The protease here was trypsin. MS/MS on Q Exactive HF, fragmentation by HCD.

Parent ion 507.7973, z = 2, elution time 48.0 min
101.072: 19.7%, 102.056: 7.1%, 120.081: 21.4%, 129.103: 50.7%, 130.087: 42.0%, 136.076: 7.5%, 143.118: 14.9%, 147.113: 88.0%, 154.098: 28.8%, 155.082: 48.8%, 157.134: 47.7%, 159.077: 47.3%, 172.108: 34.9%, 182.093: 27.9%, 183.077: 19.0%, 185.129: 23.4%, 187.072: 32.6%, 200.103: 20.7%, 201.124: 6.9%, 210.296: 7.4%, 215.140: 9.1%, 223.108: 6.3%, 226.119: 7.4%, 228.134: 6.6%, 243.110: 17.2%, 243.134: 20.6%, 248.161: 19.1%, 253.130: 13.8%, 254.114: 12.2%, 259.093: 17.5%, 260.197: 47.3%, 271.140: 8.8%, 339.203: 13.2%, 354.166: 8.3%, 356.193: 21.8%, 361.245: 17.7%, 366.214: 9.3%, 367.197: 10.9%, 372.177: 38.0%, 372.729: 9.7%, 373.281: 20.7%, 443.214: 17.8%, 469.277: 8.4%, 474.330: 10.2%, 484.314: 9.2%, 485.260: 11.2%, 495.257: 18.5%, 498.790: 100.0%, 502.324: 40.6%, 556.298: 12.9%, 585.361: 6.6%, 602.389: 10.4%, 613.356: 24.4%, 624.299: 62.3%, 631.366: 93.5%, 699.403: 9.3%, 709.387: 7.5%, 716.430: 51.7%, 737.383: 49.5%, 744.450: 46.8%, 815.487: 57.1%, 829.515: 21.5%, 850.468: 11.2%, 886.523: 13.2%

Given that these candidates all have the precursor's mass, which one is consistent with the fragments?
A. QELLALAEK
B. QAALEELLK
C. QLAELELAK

The peptide is QAALEELLK (B). Matched b and y ions per candidate: 2 for A, 11 for B and 2 for C.

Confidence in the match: high, 99%
Fragment assignments:
  498.790 parent-H2O(2+)
  631.366 y5
  147.113 y1
  624.299 b6-H2O
  815.487 y7
  129.103 y1-H2O
  737.383 b7-H2O
  157.134 int. AL-CO
  260.197 y2
  744.450 y6
  130.087 y1-NH3
  502.324 y4
  372.177 int. LEE
  172.108 a2
  182.093 b2-H2O
  613.356 y5-H2O
  185.129 int. AL
  373.281 y3
  200.103 b2
  243.134 int. LE
  101.072 a1
  183.077 b2-NH3
  495.257 b5-H2O
  443.214 int. ALEE
  259.093 int. EE
  253.130 b3-H2O
  886.523 y8
  254.114 b3-NH3
  485.260 int. LEEL
  850.468 b8-H2O
  367.197 b4-NH3
  372.729 y6(2+)
  366.214 b4-H2O
  484.314 y4-H2O
  215.140 int. LE-CO
  271.140 b3
  354.166 int. LEE-H2O
  102.056 imm(E)